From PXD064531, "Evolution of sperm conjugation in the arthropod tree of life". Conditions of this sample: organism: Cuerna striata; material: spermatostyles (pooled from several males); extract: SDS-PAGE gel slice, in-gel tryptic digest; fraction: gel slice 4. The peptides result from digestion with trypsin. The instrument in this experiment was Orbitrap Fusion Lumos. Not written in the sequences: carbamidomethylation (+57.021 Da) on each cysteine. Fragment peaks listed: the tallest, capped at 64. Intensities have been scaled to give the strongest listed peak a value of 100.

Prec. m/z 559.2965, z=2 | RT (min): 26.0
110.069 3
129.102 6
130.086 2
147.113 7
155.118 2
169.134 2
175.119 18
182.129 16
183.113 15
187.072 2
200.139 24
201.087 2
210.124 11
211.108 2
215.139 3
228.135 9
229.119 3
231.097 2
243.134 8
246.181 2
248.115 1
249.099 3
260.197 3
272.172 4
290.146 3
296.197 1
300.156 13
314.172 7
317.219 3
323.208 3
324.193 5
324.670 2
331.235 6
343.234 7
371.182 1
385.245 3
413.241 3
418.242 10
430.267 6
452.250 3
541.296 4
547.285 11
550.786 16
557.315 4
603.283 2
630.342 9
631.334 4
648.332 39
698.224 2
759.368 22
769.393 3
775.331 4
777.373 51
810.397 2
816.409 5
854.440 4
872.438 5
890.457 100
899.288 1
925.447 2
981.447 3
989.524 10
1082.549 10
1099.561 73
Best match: QVLETEKDR
How sure: secure
Chemical formula: C46H80N14O18
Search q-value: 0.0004
From protein: CHCH domain-containing protein (g.17533, A0A1B6GCQ6)
Measured neutral mass: 1116.578 Da
Explained peaks: y1 (175.119) | a2 (200.139) | b2-H2O (210.124) | b2-NH3 (211.108) | int LE-CO (215.139) | b2 (228.135) | int ET (231.097) | int LE (243.134) | y2 (290.146) | b3-H2O (323.208) | b3-NH3 (324.193) | y5^2+ (324.670) | y3 (418.242) | b4-H2O (452.250) | y4 (547.285) | parent-NH3^2+ (550.786) | y5 (648.332) | y6-H2O (759.368) | y6 (777.373) | y7 (890.457) | y8 (989.524)